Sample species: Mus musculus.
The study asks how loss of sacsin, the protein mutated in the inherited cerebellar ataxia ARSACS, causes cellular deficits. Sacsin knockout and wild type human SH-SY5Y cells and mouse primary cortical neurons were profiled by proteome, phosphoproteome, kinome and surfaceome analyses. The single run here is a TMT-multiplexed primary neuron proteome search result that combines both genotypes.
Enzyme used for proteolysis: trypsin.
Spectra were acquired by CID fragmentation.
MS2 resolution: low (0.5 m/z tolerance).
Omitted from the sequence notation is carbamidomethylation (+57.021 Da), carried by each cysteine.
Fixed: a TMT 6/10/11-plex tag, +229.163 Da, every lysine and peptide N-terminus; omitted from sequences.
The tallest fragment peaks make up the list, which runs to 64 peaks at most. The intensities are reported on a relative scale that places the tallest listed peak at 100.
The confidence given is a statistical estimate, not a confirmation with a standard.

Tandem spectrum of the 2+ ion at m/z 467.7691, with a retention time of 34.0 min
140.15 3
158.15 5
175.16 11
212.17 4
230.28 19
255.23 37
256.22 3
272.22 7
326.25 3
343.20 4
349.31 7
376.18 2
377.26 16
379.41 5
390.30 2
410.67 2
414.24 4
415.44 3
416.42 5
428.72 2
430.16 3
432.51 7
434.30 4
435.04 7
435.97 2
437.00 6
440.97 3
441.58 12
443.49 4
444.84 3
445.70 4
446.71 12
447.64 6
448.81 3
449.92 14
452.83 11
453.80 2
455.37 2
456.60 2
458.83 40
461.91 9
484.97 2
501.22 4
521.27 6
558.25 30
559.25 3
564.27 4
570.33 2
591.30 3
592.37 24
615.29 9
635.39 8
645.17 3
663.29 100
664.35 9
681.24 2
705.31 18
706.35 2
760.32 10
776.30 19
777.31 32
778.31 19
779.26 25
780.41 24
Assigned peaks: 175.16 y1 +R, 272.22 y2 +P, 343.20 y3 +A, 414.24 y4 +A, 501.22 y5 +S, 558.25 y6 +G, 377.26 b1 +F, 434.30 b2 +G, 521.27 b3 +S, 592.37 b4 +A, 663.29 b5 +A, 760.32 b6 +P, 158.15 y1-NH3, 255.23 y2-NH3, 326.25 y3-NH3, 349.31 a1, 635.39 a5, 458.83 prec-H2O++, 559.25 y6 isotope, 664.35 b5 isotope
Best candidate: FGSAAPR (confidence 0.99)
Modifications: only the fixed ones
Elemental formula: C39[13C]4H68N11[15N]O11
Matched intensity: 50%
Bonds covered: 6 of 6
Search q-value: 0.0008
Source protein: Metabotropic glutamate receptor 2 (Grm2, Q14BI2)
Protein positions: 835-841
Measured neutral mass: 933.524 Da
Residues whose order the peaks leave open: none